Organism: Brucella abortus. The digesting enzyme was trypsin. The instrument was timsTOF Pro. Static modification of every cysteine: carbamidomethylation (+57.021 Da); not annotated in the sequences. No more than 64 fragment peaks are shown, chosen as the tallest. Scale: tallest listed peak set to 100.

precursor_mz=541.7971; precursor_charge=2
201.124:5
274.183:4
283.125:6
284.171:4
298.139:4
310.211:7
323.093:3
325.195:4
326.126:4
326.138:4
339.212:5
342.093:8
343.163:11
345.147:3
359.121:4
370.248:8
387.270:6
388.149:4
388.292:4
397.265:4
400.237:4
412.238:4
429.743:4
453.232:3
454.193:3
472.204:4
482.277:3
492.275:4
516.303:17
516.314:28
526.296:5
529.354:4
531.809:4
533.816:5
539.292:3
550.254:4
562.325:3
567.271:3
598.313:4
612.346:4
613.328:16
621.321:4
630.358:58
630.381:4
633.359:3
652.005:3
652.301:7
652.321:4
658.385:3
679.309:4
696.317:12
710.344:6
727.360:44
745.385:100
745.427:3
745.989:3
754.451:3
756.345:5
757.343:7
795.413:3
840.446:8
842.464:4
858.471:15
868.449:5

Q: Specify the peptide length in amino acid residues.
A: 9 residues long.

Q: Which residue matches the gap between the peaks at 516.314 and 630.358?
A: The gap comes to 114.044. The residue that fits is asparagine (N), residue mass 114.043.

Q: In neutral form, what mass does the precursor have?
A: 1081.580 Da = 2 × (m/z − 1.00728).

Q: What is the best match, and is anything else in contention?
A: (pyro)-QLLDNELVR [near certain]

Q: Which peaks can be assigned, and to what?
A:
745.385	y(6)
630.358	y(5)
727.360	y(6)-H2O
516.314	y(4)
613.328	y(5)-NH3
858.471	y(7)
696.317	b(6)
343.163	int(LDN)
370.248	y(3)-NH3
840.446	y(7)-H2O
310.211	a(3)
387.270	y(3)
429.743	y(7)++
472.204	int(LDNE)
550.254	b(5)-NH3
274.183	y(2)
359.121	int(DNE)
612.346	y(5)-H2O
567.271	b(5)
453.232	b(4)